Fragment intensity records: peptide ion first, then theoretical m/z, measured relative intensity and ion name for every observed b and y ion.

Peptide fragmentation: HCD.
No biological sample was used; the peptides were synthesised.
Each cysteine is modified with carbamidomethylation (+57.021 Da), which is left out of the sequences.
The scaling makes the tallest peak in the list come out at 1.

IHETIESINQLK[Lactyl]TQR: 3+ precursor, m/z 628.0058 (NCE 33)
175.119 0.63 "y1"
251.150 0.22 "b2"
302.674 0.04 "y4²⁺"
303.178 0.15 "y2"
359.216 0.05 "y5²⁺"
362.187 0.03 "b6²⁺"
380.193 0.18 "b3"
404.225 0.56 "y3"
405.703 0.04 "b7²⁺"
481.241 0.19 "b4"
583.296 0.07 "b10²⁺"
594.325 0.20 "b5"
604.341 1.00 "y4"
717.425 0.71 "y5"
723.367 0.31 "b6"
810.399 0.41 "b7"
845.484 0.32 "y6"
923.483 0.08 "b8"
959.527 0.55 "y7"
1037.526 0.07 "b9"
1159.643 0.03 "y9"
1165.585 0.04 "b10"
1278.669 0.05 "b11"

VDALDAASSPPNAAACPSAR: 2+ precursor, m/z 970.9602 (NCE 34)
175.119 0.45 "y1"
215.103 0.16 "b2"
286.140 0.28 "b3"
556.269 0.19 "y11²⁺"
1014.479 0.24 "y10"
1111.531 1.00 "y11"
1285.595 0.46 "y13"
1427.670 0.16 "y15"

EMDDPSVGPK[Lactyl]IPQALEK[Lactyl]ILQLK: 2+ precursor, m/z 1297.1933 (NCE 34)
147.113 0.13 "y1"
260.197 0.14 "y2"
261.090 0.13 "b2"
491.144 0.16 "b4"
501.340 0.33 "y4"
614.424 0.19 "y5"
675.229 0.09 "b6"
774.297 0.22 "b7"
814.540 0.14 "y6"
943.582 0.15 "y7"
1352.815 1.00 "y11"

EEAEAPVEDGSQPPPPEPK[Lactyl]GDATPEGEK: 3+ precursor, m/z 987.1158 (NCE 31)
147.113 0.05 "y1"
259.092 0.10 "b2"
276.155 0.02 "y2"
330.130 0.13 "b3"
333.177 0.12 "y3"
452.206 0.01 "y9²⁺"
459.172 0.03 "b4"
462.219 0.02 "y4"
530.209 0.17 "b5"
552.264 0.05 "y10²⁺"
559.272 0.36 "y5"
600.791 0.38 "y11²⁺"
627.262 0.06 "b6"
660.320 0.08 "y6"
713.838 0.01 "y13²⁺"
726.330 0.10 "b7"
731.357 0.08 "y7"
762.365 0.45 "y14²⁺"
810.891 0.39 "y15²⁺"
859.418 1.00 "y16²⁺"
903.405 0.10 "y9"
970.400 0.03 "b9"
995.474 0.01 "y19²⁺"
1027.422 0.02 "b10"
1103.521 0.01 "y10"
1114.453 0.01 "b11"
1200.574 0.15 "y11"
1242.512 0.06 "b12"
1329.617 0.01 "y12"
1426.670 0.09 "y13"
1523.722 0.14 "y14"
1620.775 0.03 "y15"
1717.828 0.01 "y16"

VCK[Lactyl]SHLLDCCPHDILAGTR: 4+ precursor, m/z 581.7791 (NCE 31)
175.119 0.60 "y1"
202.616 0.01 "y4²⁺"
260.106 0.02 "b2"
304.165 0.01 "b7³⁺"
333.188 0.29 "y3"
404.225 0.54 "y4"
441.743 0.25 "y8²⁺"
455.744 0.11 "b7²⁺"
472.212 0.09 "y12³⁺"
490.270 0.76 "y9²⁺"
517.309 0.97 "y5"
547.254 0.07 "b4"
593.273 0.01 "b9²⁺"
593.287 0.22 "y15³⁺"
603.269 0.02 "b14³⁺"
630.393 0.53 "y6"
650.300 0.20 "y11²⁺"
707.814 0.41 "y12²⁺"
717.332 0.05 "b18³⁺"
742.347 0.04 "y18³⁺"
745.420 1.00 "y7"
847.858 0.05 "b13²⁺"
882.479 0.36 "y8"
960.942 0.02 "b15²⁺"
979.532 0.83 "y9"
1024.971 0.03 "b17²⁺"
1414.620 0.02 "y12"

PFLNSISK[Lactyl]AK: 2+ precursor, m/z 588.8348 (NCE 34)
147.113 0.16 "y1"
218.150 0.09 "y2"
245.128 0.57 "b2"
358.213 0.10 "b3"
410.232 0.03 "y7²⁺"
418.266 0.09 "y3"
472.255 0.04 "b4"
505.298 0.25 "y4"
540.308 0.02 "y9²⁺"
559.287 0.02 "b5"
618.382 0.11 "y5"
705.414 0.24 "y6"
819.457 0.51 "y7"
932.541 1.00 "y8"
1079.609 0.31 "y9"

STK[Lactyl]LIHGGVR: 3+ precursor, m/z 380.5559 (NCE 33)
175.119 0.51 "y1"
189.087 0.12 "b2"
263.148 0.85 "y5²⁺"
274.187 0.03 "y2"
319.690 0.13 "y6²⁺"
331.209 0.06 "y3"
376.232 0.10 "y7²⁺"
388.230 1.00 "y4"
389.203 0.03 "b3"
476.290 0.12 "y8²⁺"
525.289 0.90 "y5"
638.373 0.61 "y6"
751.457 0.41 "y7"

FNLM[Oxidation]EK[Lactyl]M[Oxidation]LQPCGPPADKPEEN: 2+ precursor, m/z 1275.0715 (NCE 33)
262.119 0.69 "b2"
375.203 0.58 "b3"
488.199 0.69 "y4"
522.238 0.31 "b4"
616.294 0.83 "y5"
651.281 0.45 "b5"
851.397 0.29 "b6"
899.411 0.22 "y8"
996.463 1.00 "y9"
1053.485 0.58 "y10"
1111.516 0.22 "b8"